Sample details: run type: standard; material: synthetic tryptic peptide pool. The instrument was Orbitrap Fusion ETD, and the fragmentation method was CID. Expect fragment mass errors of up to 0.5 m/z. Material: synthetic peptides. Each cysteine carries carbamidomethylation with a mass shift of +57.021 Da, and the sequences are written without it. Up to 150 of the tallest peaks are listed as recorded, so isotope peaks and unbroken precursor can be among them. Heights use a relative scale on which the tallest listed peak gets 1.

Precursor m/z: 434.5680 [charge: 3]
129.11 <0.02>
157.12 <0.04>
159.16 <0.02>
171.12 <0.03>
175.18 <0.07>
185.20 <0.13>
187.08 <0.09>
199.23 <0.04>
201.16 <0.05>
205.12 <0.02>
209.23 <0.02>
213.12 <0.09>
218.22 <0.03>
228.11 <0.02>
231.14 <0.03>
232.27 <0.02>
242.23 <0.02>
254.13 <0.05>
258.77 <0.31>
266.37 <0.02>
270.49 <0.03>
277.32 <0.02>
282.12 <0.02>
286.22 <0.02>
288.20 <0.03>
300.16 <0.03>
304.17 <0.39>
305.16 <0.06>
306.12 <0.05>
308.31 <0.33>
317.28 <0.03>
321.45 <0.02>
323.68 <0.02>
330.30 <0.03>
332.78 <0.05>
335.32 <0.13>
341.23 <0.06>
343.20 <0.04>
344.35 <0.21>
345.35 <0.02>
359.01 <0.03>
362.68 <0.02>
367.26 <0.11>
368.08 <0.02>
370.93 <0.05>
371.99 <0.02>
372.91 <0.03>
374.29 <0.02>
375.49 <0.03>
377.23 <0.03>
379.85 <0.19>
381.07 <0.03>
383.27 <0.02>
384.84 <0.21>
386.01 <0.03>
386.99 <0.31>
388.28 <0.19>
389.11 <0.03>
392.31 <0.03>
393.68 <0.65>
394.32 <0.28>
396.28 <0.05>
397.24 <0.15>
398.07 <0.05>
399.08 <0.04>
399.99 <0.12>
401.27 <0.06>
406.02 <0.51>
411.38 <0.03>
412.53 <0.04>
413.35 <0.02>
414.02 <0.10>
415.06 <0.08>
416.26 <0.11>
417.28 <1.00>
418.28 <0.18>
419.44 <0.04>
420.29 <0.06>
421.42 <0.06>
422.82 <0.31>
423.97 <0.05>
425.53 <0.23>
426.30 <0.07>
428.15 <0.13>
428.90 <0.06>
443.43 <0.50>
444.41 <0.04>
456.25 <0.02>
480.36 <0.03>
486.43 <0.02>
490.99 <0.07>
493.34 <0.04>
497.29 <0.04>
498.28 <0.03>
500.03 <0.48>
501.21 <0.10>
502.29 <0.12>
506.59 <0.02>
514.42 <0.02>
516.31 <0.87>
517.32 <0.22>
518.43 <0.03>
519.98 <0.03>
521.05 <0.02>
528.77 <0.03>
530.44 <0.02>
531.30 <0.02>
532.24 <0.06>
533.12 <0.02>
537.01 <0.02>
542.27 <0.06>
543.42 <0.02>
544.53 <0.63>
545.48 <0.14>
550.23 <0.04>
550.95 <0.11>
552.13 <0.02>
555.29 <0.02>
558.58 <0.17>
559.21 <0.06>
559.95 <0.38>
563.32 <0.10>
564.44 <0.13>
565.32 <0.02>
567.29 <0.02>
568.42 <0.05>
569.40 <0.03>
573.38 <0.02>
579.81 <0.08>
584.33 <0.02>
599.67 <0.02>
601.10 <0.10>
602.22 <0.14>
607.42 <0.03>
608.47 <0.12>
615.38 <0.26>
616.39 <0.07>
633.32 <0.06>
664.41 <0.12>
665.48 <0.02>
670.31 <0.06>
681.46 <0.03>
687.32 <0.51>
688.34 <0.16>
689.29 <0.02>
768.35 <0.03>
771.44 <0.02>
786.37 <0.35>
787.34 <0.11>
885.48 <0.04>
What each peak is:
175.18 → y1
304.17 → y2
417.28 → y3
516.31 → y4
258.77 → y4++
615.38 → y5
308.31 → y5++
343.20 → b3
687.32 → b7
344.35 → b7++
786.37 → b8
393.68 → b8++
443.43 → b9++
500.03 → b10++
335.32 → b7-H2O++
384.84 → b8-H2O++
129.11 → a1
564.44 → b11++ or y11-H2O++
418.28 → y3 iso1
517.32 → y4 iso1
616.39 → y5 iso1
688.34 → b7 iso1
787.34 → b8 iso1
Likeliest peptide: RGEGTGEVVLER (high)
Theoretical neutral mass: 1300.6735 Da; Observed mass: 1300.682 Da; Cleavage: one end was not made by the enzyme; Order taken from the database: R1-E3, G4-E7